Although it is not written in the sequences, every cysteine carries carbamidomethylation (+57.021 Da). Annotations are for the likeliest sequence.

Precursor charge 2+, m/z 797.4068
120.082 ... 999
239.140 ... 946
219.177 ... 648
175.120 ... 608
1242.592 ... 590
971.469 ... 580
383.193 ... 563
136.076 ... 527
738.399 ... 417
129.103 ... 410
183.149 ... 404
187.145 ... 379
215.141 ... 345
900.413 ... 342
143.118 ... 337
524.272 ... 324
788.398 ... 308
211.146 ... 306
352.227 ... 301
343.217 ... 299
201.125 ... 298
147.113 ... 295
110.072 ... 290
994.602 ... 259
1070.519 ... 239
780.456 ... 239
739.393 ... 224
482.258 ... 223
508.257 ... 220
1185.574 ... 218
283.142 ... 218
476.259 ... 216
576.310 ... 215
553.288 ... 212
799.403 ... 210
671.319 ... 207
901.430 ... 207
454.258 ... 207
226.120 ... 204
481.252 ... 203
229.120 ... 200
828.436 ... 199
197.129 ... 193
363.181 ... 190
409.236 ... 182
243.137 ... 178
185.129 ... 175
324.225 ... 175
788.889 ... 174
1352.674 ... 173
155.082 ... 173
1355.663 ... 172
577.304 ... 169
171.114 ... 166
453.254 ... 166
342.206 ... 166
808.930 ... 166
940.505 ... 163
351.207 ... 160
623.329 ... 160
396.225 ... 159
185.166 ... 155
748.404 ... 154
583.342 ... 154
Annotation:
175.120 y1+
508.257 y4+
671.319 y5+
900.413 y7+
971.469 y8+
1070.519 y9+
1185.574 y10+
1242.592 y11+
1355.663 y12+
239.140 b2+
352.227 b3+
524.272 b5+
623.329 b6+
211.146 a2+
324.225 a3+
788.398 p-H2O++
788.889 p-NH3++
143.118 internal-IG-CO
171.114 internal-IG
383.193 internal-PIGD
120.082 F immonium
136.076 Y immonium
Rank 1: [Formyl]-LPIGDVATQYFADR
Match confidence: favoured, 80%
Alternatives: something else, outside chance, 20%

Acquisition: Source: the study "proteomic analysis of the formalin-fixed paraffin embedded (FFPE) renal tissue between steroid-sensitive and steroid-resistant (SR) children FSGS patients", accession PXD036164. The sample derives from Homo sapiens. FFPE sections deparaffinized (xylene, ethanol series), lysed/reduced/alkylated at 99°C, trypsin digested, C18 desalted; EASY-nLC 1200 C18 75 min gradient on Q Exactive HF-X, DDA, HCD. Sample details: material: kidney biopsy, formalin-fixed paraffin-embedded; clinical group: focal segmental glomerulosclerosis (children). The protease used was trypsin. Fragmented using HCD.